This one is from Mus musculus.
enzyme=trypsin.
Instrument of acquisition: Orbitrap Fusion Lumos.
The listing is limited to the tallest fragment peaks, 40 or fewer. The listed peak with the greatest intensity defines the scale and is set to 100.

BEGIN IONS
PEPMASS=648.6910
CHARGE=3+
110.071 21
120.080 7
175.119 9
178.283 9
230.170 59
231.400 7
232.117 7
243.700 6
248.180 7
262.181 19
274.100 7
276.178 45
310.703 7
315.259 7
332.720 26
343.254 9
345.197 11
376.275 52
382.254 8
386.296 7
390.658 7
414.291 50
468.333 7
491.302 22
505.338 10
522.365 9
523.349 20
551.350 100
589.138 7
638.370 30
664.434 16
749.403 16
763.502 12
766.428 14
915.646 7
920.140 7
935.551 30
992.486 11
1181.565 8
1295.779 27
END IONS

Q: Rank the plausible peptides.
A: [TMT6plex]-LAHLVGDQDQFDK[TMT6plex] (confident)

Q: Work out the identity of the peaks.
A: [(110.071, "H immonium"), (120.080, "F immonium"), (230.170, "cleaved tag"), (276.178, "b3^2+"), (315.259, "a1"), (332.720, "b4^2+"), (343.254, "b1"), (376.275, "y1"), (382.254, "b5^2+"), (386.296, "a2"), (414.291, "b2"), (491.302, "y2"), (551.350, "b3"), (638.370, "y3"), (664.434, "b4"), (749.403, "y4-17"), (763.502, "b5"), (766.428, "y4"), (935.551, "b7"), (992.486, "y6-17"), (1181.565, "y8")]

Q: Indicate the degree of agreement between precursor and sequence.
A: Calc. m/z 648.6912, error -0.3 ppm.

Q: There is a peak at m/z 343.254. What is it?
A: The peak at m/z 343.254 comes from b1, that is, the first residue (L), charge 1+.

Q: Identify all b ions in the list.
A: b1, b2, b3, b4, b5 and b7.

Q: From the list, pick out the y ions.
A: y1, y2, y3, y4 and y8.